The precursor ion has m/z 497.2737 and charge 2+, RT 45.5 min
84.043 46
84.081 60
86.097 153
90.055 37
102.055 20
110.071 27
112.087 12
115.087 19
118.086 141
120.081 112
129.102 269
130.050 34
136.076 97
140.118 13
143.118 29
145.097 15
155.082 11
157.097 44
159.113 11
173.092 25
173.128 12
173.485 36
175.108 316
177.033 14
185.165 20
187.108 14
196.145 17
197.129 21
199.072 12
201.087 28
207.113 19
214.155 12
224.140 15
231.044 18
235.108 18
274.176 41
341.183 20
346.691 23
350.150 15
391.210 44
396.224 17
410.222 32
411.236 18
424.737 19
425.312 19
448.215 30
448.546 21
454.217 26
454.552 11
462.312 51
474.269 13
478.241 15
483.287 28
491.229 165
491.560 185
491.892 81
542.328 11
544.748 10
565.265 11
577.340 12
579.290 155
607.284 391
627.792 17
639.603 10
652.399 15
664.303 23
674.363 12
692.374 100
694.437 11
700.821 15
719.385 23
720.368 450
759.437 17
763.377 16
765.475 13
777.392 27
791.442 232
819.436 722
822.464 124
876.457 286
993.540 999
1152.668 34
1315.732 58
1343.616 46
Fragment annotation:
993.540 prec
819.436 b7
720.368 b6
607.284 b5
175.108 y2
876.457 b8
791.442 a7
579.290 a5
86.097 immonium L/I
118.086 y1
692.374 a6
136.076 immonium Y
391.210 b3
157.097 y2-18
274.176 y3
410.222 b7(2+)
102.055 immonium E
207.113 a2
235.108 b2
759.437 y7
478.241 b4
112.087 immonium R-17
Match: YARSEIVGV (firm, 99%)
PTMs: none | Error: +3.8 ppm | Explained intensity: 67% | Bonds covered: 7 of 8 | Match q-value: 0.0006 | Order not fixed by the main ion series: Y1-A2

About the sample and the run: The sample was prepared from Homo sapiens. Take into account that no protease digestion was applied to these peptides. The data come from Orbitrap Fusion.